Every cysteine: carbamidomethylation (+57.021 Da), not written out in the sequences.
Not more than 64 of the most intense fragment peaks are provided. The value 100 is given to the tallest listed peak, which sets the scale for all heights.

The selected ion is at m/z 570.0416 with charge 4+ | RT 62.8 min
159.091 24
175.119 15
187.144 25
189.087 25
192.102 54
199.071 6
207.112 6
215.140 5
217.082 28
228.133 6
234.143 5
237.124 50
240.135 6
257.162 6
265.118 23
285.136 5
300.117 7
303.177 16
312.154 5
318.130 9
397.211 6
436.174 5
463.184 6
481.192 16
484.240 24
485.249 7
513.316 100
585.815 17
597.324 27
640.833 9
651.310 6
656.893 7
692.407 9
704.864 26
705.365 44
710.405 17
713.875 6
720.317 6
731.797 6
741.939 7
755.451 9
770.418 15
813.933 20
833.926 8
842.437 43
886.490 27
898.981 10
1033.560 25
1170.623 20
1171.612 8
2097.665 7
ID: YTDTLGSIQQHFMK[+114.0429]PLQR
Conf.: 99%
Modified residues: a diglycine remnant of ubiquitin on K14; Calculated monoisotopic mass: 2276.1372 Da; Backbone bonds with an ion: 14 of 17; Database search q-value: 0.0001; Protein: Proto-oncogene vav (Vav1, P27870)
Annotation: 513.316 -> y4 | 237.124 -> a2 | 705.365 -> y17^3 | 842.437 -> y13^2 | 217.082 -> int. TD | 886.490 -> y6 | 189.087 -> int. TD-CO | 1033.560 -> y7 | 187.144 -> int. TL-CO | 265.118 -> b2 | 1170.623 -> y8 | 813.933 -> y12^2 | 585.815 -> y8^2 | 303.177 -> y2 | 481.192 -> b4 | 770.418 -> y11^2 | 175.119 -> y1 | 898.981 -> y14^2 | 318.130 -> int. TDT | 755.451 -> y5 | 833.926 -> y13-NH3^2 | 300.117 -> int. TDT-H2O | 713.875 -> y10^2 | 720.317 -> b7-H2O | 199.071 -> int. TD-H2O | 463.184 -> b4-H2O | 651.310 -> b6 | 257.162 -> y4^2 | 215.140 -> int. TL | 285.136 -> int. HF

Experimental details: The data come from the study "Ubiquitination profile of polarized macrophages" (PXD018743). The sample comes from Mus musculus. Urea lysis, DTT reduction, iodoacetamide alkylation, trypsin digestion, C18 desalting, K-ε-GG antibody enrichment (PTMScan); nanoLC on 30 cm C18 column, Q Exactive Plus data-dependent top 10, positive mode. Conditions of this sample: material: macrophages; treatment: vehicle (PBS); extract: K-ε-GG ubiquitin remnant peptide enrichment. Protein digestion was performed with trypsin. Precursor fragmentation: HCD.